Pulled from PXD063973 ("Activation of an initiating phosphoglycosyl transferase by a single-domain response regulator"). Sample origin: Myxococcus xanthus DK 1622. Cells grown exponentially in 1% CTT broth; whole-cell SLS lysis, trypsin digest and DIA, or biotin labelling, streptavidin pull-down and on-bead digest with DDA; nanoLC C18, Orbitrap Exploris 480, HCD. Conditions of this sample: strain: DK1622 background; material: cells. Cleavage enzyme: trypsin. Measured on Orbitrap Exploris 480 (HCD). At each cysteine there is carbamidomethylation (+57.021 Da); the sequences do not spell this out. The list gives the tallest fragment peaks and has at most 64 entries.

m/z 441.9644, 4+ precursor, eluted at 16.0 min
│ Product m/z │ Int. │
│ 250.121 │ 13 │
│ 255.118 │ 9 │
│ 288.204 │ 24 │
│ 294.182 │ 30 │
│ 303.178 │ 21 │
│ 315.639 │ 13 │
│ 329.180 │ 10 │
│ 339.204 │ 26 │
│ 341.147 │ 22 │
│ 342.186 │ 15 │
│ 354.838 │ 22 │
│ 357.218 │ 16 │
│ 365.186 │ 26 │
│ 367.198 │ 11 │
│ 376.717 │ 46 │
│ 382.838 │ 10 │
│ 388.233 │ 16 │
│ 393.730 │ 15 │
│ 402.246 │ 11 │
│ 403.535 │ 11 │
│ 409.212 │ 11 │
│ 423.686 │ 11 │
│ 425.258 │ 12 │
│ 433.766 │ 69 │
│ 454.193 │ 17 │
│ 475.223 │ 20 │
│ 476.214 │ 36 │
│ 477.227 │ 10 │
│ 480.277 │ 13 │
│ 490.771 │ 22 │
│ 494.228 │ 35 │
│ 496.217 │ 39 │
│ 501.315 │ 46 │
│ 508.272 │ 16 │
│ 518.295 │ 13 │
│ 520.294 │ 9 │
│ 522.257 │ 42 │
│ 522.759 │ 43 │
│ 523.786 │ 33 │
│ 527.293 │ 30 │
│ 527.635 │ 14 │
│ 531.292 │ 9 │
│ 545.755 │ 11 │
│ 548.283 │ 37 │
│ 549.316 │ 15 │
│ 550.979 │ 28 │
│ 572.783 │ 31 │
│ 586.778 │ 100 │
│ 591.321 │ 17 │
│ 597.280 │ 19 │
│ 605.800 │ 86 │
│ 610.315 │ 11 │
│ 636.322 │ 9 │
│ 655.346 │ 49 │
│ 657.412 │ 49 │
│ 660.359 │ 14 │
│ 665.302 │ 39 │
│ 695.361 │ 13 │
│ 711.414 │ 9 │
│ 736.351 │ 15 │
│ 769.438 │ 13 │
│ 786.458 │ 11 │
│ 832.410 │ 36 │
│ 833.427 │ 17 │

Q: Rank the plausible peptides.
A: {"YREVFHPNEVEMSK": "99%"}

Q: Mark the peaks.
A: 341.147 (internal PNE), 365.186 (y3), 476.214 (y4-H2O), 494.228 (y4), 522.257 (b8^2), 522.759 (b8^2 isotope), 548.283 (b4), 586.778 (b9^2), 832.410 (b6)